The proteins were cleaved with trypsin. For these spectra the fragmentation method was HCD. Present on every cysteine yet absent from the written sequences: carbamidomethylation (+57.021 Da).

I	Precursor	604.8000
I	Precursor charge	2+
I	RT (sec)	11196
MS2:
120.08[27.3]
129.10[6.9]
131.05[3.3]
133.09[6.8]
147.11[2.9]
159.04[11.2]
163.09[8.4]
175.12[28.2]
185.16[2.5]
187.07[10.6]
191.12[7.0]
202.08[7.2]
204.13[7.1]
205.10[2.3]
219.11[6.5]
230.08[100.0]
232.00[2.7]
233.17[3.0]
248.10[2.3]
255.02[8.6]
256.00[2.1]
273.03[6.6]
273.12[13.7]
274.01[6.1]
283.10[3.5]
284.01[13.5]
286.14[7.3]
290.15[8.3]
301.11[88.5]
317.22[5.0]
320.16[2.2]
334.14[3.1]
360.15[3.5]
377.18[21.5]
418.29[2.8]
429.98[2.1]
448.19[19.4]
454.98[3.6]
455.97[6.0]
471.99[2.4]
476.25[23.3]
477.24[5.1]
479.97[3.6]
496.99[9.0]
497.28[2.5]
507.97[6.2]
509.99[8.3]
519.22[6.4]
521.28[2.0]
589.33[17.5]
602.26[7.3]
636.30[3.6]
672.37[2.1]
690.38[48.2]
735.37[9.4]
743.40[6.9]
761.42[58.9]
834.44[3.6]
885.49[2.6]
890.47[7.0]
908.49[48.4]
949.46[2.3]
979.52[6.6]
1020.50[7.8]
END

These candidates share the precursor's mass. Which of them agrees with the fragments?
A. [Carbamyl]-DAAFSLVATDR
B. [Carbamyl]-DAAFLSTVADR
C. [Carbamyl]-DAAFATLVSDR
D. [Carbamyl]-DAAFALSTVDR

It's C: [Carbamyl]-DAAFATLVSDR.

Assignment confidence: 99%
Fragment assignments:
b2 230.08
b3 301.11
y7 761.42
y8 908.49
y6 690.38
y1 175.12
imm F 120.08
y4 476.25
y3 377.18
b4 448.19
y5 589.33
a3 273.12
b1 159.04
y2 290.15
b6-H2O 602.26
a2 202.08
y8-H2O 890.47
internal AF-CO 191.12
y7-H2O 743.40
y9 979.52
internal AF 219.11
b5 519.22
y3-NH3 360.15
b3-H2O 283.10
a1 131.05
internal FAT 320.16
y6-H2O 672.37